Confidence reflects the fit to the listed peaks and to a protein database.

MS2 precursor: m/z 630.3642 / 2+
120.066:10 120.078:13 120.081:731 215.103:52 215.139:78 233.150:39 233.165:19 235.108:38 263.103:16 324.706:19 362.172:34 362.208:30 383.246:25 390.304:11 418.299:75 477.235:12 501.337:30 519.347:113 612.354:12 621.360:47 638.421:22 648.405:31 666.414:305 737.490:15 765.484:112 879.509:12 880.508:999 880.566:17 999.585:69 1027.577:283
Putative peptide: [TMTpro]-LTFVDFLT
Est. probability: 99%
Formula: C55[13C]7H95N9[15N]2O16
Error: +0.4 ppm
Bond coverage: 7 of 7
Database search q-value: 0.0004
Organism: Mus musculus
Neutral mass: 1258.714 Da
Identified fragments: y1 120.07, Imm-F 120.08, int VD 215.10, y2-18 215.14, y2 233.15, int DF-28 235.11, int DF 263.10, int FVD 362.17, y3-18 362.21, a1 390.30, b1 418.30, y4-18 477.24, b2-18 501.34, b2 519.35, prec-18^2 621.36, a3 638.42, b3-18 648.41, b3 666.41, a4 737.49, b4 765.48, b5 880.51, a6 999.59, b6 1027.58

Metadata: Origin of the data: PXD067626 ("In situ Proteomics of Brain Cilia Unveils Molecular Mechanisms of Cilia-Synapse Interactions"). The sample was prepared from Mus musculus. Conditions of this sample: extract: streptavidin-enriched biotinylated proteins; fraction: fraction 9. Proteins were proteolysed with trypsin. Fragmentation technique: HCD.